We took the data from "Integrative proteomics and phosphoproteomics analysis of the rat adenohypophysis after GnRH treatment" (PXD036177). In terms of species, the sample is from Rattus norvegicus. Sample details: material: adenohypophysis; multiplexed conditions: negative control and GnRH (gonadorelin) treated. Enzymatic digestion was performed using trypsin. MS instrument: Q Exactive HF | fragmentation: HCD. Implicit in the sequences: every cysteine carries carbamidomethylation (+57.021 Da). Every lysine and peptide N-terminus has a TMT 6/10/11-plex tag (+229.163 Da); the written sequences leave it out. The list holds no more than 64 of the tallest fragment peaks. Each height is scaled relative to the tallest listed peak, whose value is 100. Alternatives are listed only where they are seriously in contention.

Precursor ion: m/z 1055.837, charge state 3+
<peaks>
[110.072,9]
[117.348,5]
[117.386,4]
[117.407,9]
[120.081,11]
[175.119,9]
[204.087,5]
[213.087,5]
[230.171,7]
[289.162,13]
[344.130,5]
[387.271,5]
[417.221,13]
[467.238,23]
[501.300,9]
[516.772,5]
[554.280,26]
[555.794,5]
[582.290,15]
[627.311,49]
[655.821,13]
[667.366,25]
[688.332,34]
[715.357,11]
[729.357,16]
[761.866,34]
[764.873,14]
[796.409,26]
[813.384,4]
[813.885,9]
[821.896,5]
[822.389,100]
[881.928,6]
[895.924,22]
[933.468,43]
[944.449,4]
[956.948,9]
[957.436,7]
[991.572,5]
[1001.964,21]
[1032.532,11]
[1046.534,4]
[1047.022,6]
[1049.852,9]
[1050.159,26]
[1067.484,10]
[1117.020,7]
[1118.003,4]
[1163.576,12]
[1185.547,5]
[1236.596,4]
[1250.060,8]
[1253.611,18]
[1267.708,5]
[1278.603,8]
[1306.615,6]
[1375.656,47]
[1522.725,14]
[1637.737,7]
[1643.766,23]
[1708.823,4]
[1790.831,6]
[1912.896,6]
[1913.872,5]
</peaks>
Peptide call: RDFTFNQDGFADFPDMVHELHQGGR [0.99]
Modified residues: only the fixed ones | Molecular formula: C137[13C]4H202N39[15N]O42S | Calculated monoisotopic mass: 3164.4726 Da | Intensity explained: 87% | Cleavages seen: 17 of 24 | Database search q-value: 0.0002 | Source protein: Lysosomal alpha-glucosidase (Gaa, Q6P7A9) | Protein positions: 412-436
Fragment assignments:
175.119,y1
289.162,y3
417.221,y4
554.280,y5
667.366,y6
796.409,y7
933.468,y8
467.238,y8^2
1032.532,y9
516.772,y9^2
1163.576,y10
582.290,y10^2
1278.603,y11
1375.656,y12
688.332,y12^2
1522.725,y13
761.866,y13^2
1912.896,y17
956.948,y17^2
501.300,b2
1253.611,b8
627.311,b8^2
655.821,b9^2
729.357,b10^2
764.873,b11^2
1643.766,b12
822.389,b12^2
1790.831,b13
895.924,b13^2
944.449,b14^2
1001.964,b15^2
1067.484,b16^2
1117.020,b17^2
1185.547,b18^2
1250.060,b19^2
1306.615,b20^2
1236.596,b8-NH3
813.384,b12-H2O^2
1050.159,prec-NH3^3
213.087,internal PD
344.130,internal PDM
110.072,imm(H)
120.081,imm(F)
230.171,whole tag